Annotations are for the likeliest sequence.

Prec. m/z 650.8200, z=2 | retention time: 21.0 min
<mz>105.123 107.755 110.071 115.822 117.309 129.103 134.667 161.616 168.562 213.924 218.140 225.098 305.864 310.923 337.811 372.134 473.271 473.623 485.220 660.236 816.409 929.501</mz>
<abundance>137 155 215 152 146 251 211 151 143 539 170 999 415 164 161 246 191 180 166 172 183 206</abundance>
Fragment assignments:
y(4)	473.271
y(8)	816.409
y(9)	929.501
b(2)	225.098
b(3)	372.134
b(4)	485.220
y(1)-H2O	129.103
immonium H	110.071
First choice: SHM[Oxidation]LGATNPTQK
Reliability: fairly confident
PTMs: oxidation on M3
Elemental formula: C53H89N17O19S
Error: +1.0 ppm
Share of listed intensity explained: 46%
Bond coverage: 4 of 11
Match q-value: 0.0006
Organism: Homo sapiens
Neutral mass: 1299.625 Da
Cleavage: one end was not made by the enzyme

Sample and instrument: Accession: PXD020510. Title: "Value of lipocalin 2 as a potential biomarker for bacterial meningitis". The sample originates from Homo sapiens. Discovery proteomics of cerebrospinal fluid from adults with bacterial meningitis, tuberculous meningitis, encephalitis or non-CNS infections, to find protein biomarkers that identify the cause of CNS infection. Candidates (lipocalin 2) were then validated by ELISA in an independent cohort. Conditions of this sample: material: cerebrospinal fluid. Digestion: trypsin. Measurements were performed with Q Exactive HF as the instrument.